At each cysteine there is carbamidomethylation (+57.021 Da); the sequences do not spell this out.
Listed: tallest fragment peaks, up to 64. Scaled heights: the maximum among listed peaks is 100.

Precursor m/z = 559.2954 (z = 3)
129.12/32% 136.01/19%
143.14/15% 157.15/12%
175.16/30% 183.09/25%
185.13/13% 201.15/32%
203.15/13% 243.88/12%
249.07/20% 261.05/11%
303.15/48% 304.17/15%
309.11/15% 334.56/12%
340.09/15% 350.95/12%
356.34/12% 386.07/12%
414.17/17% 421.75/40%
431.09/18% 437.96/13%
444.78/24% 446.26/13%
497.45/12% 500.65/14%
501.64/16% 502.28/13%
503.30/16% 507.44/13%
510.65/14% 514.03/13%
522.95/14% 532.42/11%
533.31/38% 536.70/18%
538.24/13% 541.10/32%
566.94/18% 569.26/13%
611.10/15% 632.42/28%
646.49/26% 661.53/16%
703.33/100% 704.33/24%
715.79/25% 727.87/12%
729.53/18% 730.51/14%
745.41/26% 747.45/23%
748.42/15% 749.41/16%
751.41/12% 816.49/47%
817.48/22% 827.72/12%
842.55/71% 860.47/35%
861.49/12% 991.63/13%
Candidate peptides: {"AMKVDTTILGLDDQR": 0.99}
Modified residues: none
Elemental formula: C70H122N20O25S
Matched intensity: 43%
Backbone bonds with an ion: 7 of 14
Stretches of unproven order: A1-M2, K3-T7, G10-L11
Peaks accounted for: y1-H2O 157.15, y1 175.16, b2-H2O 185.13, b2 203.15, y2 303.15, b8-H2O++ 421.75, b8++ 431.09, y4 533.31, y5 or b6 646.49, y6 703.33, y6 13C 704.33, b7 747.45, b14++ 751.41, y7 816.49, y7 13C 817.48, b8-H2O 842.55, b8 860.47, b8 13C 861.49

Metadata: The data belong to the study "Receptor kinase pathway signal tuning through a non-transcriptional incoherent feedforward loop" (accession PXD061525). Source species: Arabidopsis thaliana. Recorded for this sample: treatment: CLE45 peptide; material: seedlings; dose: 20 nM; time: 2 h treatment; extract: anti-GFP immunoprecipitate, MAKR5 gel band 60-100 kDa. Protease for the digest: trypsin. Spectra from Orbitrap Fusion. Fragments were measured at unit resolution, so match them within 0.5 m/z.